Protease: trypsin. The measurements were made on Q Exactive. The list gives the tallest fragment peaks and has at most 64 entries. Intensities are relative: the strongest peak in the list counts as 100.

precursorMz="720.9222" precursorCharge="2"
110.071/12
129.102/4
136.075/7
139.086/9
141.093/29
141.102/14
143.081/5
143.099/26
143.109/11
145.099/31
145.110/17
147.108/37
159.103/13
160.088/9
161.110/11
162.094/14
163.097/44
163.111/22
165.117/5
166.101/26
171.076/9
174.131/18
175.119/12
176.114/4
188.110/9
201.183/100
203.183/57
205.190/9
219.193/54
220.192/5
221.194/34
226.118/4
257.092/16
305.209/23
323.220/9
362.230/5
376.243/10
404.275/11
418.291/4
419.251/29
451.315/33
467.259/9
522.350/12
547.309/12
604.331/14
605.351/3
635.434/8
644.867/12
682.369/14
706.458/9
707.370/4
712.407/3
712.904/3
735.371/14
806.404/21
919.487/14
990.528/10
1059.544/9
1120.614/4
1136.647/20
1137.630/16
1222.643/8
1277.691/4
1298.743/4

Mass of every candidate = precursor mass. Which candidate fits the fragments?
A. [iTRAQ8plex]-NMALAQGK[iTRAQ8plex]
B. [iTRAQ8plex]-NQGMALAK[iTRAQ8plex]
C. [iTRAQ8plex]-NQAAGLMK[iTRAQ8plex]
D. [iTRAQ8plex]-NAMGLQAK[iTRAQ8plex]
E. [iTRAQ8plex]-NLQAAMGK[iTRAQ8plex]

Candidate B: [iTRAQ8plex]-NQGMALAK[iTRAQ8plex]. Matching b and y ions: 3 for A, 10 for B, 4 for C, 5 for D and 3 for E.

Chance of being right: 99%
Fragment annotation: y_1 at 451.315; y_2 at 522.350; y_3 at 635.434; b_1 at 419.251; b_2 at 547.309; b_3 at 604.331; b_4 at 735.371; b_5 at 806.404; b_6 at 919.487; b_7 at 990.528; a_4 at 707.370; parent-17^2 at 712.407; cleaved tag at 305.209; parent-17^2+i at 712.904